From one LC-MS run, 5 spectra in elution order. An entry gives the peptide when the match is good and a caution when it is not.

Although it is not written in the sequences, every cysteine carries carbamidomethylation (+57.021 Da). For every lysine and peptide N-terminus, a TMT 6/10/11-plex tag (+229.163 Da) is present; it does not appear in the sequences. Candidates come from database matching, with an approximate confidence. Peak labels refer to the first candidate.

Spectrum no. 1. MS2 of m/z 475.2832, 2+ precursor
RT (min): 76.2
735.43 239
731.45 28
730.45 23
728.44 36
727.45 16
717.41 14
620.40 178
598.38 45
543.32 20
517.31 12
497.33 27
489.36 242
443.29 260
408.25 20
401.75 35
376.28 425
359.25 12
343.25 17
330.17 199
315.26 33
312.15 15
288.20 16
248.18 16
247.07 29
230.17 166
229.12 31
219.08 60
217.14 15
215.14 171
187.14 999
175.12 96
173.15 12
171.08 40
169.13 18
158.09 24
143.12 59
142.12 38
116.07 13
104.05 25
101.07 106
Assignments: no assignments
Peptide candidates: no confident match

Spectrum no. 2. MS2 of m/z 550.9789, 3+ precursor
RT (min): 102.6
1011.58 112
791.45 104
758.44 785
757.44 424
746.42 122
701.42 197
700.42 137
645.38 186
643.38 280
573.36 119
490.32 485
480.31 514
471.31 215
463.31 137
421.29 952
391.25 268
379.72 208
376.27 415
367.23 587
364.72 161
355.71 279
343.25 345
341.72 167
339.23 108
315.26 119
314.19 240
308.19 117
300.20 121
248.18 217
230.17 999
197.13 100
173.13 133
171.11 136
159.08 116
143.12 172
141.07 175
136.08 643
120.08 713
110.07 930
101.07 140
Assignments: no assignments
Peptide candidates: unassigned

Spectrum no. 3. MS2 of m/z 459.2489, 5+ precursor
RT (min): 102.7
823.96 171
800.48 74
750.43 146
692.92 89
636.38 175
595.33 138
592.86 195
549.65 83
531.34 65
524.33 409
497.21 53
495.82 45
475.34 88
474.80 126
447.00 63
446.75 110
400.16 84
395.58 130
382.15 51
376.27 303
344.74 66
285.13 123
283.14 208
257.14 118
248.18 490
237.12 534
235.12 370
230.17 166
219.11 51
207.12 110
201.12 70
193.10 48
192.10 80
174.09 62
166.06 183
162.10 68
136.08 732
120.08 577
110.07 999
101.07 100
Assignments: no assignments
Peptide candidates: unassigned

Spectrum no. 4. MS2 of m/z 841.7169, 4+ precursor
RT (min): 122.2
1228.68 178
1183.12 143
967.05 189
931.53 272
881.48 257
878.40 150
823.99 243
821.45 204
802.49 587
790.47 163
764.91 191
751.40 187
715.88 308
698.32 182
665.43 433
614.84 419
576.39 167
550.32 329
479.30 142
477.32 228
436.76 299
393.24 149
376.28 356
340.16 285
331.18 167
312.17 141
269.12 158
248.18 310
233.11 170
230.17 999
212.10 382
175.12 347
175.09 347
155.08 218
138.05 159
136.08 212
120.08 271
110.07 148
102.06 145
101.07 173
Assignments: no assignments
Peptide candidates: none found

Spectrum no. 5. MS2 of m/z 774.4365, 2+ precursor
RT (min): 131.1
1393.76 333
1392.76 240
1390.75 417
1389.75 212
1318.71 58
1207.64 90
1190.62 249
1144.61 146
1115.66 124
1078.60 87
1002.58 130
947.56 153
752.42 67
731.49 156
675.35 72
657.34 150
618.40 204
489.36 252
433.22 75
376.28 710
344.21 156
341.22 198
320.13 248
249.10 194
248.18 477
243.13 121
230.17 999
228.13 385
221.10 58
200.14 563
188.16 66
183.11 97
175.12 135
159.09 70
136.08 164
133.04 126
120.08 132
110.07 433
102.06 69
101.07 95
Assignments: no assignments
Peptide candidates: not identified

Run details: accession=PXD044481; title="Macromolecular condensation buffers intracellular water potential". The origin of the sample is Mus musculus. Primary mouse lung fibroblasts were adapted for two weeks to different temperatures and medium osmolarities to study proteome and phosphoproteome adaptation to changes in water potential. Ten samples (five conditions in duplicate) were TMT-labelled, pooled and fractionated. Digest: trypsin. Setup: Q Exactive, HCD.